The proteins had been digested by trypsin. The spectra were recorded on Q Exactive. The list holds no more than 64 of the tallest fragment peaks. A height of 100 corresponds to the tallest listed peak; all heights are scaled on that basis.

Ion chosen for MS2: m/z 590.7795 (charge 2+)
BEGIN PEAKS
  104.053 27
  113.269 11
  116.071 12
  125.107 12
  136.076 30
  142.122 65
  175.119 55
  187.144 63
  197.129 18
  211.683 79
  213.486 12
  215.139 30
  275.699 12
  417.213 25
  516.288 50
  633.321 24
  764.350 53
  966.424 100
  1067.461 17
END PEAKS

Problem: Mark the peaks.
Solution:
- 175.119: y1 +R
- 633.321: y5
- 764.350: y6 +M
- 966.424: y8 +SD
- 1067.461: y9 +T
- 215.139: b2 +LT
- 197.129: b2-H2O
- 187.144: a2
- 104.053: imm. M

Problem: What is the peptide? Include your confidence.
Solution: LTSDMEETVR (prob. 99%)

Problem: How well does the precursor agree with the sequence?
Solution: Theoretical m/z 590.7794; mass error +0.2 ppm.

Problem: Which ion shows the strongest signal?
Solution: mz=966.424; ion=y8; description=the last 8 residues (SDMEETVR), charge 1+